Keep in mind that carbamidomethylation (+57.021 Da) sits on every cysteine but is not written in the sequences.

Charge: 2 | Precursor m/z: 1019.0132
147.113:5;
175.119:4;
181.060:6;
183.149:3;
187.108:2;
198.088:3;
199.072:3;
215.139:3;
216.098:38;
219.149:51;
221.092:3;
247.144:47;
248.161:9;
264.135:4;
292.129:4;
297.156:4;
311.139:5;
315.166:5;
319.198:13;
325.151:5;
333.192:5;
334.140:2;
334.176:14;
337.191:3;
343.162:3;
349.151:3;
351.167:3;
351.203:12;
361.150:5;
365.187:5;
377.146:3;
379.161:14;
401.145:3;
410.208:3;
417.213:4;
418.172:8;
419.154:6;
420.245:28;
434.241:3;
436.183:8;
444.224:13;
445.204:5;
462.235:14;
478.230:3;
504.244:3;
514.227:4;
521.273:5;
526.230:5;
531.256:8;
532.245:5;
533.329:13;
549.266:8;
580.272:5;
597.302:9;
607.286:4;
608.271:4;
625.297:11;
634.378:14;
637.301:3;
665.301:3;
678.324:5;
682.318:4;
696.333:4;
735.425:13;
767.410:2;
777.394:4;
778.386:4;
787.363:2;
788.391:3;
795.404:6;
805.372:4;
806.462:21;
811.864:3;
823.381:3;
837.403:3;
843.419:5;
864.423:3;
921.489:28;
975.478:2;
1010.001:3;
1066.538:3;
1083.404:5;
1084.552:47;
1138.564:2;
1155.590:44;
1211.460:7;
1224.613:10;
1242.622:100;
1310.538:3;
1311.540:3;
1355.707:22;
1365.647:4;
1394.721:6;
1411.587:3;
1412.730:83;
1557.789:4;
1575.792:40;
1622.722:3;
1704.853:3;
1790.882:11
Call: FVSQYGLSAYDATTLTATK
Reliability: very strong
Chemical formula: C92H141N21O31 | Precursor mass error: +0.8 ppm | Intensity explained: 81% | Protein: Aspartyl/glutamyl-tRNA(Asn/Gln) amidotransferase subunit B (gatB, Q0KFG1) | Order not shown by the fragments: F1-V2
Interpreted peaks:
- 147.113: y1
- 248.161: y2
- 319.198: y3
- 420.245: y4
- 533.329: y5
- 634.378: y6
- 735.425: y7
- 806.462: y8
- 921.489: y9
- 1084.552: y10
- 1155.590: y11
- 1242.622: y12
- 1355.707: y13
- 1412.730: y14
- 1575.792: y15
- 1790.882: y17
- 247.144: b2
- 334.176: b3
- 462.235: b4
- 625.297: b5
- 682.318: b6
- 795.404: b7
- 1066.538: y10-H2O
- 1138.564: y11-NH3
- 1224.613: y12-H2O
- 1394.721: y14-H2O
- 1557.789: y15-H2O
- 843.419: y16-H2O++
- 444.224: b4-H2O
- 445.204: b4-NH3
- 607.286: b5-H2O
- 608.271: b5-NH3
- 777.394: b7-H2O
- 864.423: b8-H2O
- 219.149: a2
- 434.241: a4
- 597.302: a5
- 767.410: a7
- 1010.001: prec-H2O++
- 187.108: internal-VS
- 198.088: internal-SQ-H2O
- 215.139: internal-TL
- 216.098: internal-SQ
- 221.092: internal-YG
- 264.135: internal-QY-CO
- 292.129: internal-QY
- 297.156: internal-VSQ-H2O
- 315.166: internal-VSQ
- 349.151: internal-QYG
- 361.150: internal-SQY-H2O
- 379.161: internal-SQY
- 436.183: internal-SQYG
- 478.230: internal-VSQY

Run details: Sampled organism(s): Cupriavidus necator H16. The study asks how the chemolithoautotroph Cupriavidus necator H16 allocates its proteome across growth conditions. Cells were grown in chemostats limited by fructose, formate, succinate or ammonium, with the dilution (growth) rate raised stepwise from 0.05 to 0.25 per hour. Steady-state proteomes were quantified label-free and used to constrain a resource balance analysis model. Enzyme: trypsin. Spectra were recorded on Q Exactive HF using HCD fragmentation.